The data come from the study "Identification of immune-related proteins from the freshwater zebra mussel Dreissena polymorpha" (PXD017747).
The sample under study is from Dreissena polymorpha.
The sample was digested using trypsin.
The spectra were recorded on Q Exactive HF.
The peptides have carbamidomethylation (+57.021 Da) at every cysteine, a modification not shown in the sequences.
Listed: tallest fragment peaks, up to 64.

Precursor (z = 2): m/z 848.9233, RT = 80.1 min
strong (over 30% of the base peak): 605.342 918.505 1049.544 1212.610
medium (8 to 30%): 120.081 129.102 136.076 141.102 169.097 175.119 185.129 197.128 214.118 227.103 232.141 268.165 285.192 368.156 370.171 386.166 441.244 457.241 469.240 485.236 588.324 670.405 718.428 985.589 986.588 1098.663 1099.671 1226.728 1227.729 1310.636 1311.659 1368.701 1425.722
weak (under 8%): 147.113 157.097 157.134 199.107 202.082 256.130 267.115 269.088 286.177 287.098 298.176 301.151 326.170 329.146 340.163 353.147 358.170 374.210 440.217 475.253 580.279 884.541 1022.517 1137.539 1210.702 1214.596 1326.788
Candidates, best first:
1. GDVGGVYMAELPYLGR | 99%
Mods: none
Calculated mass: 1695.8290 Da
Precursor error: +1.8 ppm
Explained intensity: 52%
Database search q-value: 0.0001
Source protein: Peptidase S1 domain-containing protein (DPMN_149688, A0A9D4FGA7)
Order not shown by the fragments: G1-V3, A9-E10, P12-L14
Matched peaks: 175.119 y1 +R; 232.141 y2 +G; 605.342 y5 +PYL; 718.428 y6 +L; 918.505 y8 +AE; 1049.544 y9 +M; 1212.610 y10 +Y; 1368.701 y12 +GV; 1425.722 y13 +G; 329.146 b4; 386.166 b5 +G; 485.236 b6 +V; 368.156 b5-H2O; 301.151 a4; 358.170 a5; 457.241 a6; 129.102 int. VG-CO; 157.097 int. VG; 214.118 int. VGG; 374.210 int. LPY; 136.076 Y immonium